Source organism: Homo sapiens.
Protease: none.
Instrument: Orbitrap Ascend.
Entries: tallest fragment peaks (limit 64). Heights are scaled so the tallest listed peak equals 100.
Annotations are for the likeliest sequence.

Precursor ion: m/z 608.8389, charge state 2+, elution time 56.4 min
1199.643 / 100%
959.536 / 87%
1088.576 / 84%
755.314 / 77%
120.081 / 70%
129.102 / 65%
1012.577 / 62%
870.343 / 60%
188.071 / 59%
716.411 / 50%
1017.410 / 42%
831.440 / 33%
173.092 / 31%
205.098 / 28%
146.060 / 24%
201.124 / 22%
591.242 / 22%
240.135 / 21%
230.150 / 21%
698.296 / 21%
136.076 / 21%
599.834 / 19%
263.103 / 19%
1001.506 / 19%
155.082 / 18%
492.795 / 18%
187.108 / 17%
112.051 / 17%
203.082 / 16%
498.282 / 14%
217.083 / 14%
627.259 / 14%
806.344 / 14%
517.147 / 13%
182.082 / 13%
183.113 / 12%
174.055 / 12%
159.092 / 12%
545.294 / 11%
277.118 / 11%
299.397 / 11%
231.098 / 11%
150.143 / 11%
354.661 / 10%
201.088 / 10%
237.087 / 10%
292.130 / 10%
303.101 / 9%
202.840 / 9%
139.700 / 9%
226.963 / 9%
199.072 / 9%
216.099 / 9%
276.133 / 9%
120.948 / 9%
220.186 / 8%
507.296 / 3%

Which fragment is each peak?
159.092 is W immonium; 205.098 is y1; 230.150 is a2; 240.135 is b2-H2O; 498.282 is b8-NH3²⁺; 599.834 is precursor-H2O²⁺; 716.411 is y5; 831.440 is y6; 959.536 is y7; 1012.577 is b8; 1088.576 is y8

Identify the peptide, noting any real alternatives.
1) KEKDERILW 99%